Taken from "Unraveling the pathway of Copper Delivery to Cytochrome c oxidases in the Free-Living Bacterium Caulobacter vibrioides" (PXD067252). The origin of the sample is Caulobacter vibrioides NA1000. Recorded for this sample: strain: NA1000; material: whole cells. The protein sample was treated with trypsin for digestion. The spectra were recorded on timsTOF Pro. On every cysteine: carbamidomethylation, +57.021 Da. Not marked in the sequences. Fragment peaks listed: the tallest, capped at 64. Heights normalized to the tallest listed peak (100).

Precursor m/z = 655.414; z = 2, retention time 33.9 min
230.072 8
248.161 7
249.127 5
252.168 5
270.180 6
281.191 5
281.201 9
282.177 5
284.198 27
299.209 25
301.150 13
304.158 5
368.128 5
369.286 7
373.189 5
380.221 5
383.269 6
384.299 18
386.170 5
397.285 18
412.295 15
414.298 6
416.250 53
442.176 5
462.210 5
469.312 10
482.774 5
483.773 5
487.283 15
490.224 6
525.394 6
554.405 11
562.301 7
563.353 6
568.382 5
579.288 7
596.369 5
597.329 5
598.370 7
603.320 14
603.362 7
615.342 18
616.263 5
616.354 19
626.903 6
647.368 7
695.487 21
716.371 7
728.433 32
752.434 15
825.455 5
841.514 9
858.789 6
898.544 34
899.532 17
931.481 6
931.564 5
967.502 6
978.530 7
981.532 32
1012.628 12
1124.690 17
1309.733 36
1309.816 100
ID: GKLIGLIQAPATK - 99%
Elemental formula: C60H108N16O16
Monoisotopic mass: 1308.8129 Da
Backbone bonds with an ion: 10 of 12
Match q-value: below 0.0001
From protein: Large ribosomal subunit protein uL10 (rplJ, B8GZW1)
Residues the ladder does not order: P10-A11, T12-K13
Fragment annotation: 248.161 [y2 +TK], 416.250 [y4 +PA], 487.283 [y5 +A], 615.342 [y6 +Q], 728.433 [y7 +I], 841.514 [y8 +L], 898.544 [y9 +G], 1124.690 [y11 +LI], 626.903 [y12++ +K], 299.209 [b3 +GKL], 412.295 [b4 +I], 469.312 [b5 +G], 695.487 [b7 +LI], 597.329 [y6-H2O], 281.201 [b3-H2O], 282.177 [b3-NH3], 384.299 [a4], 1309.816 [p], 284.198 [int LIG]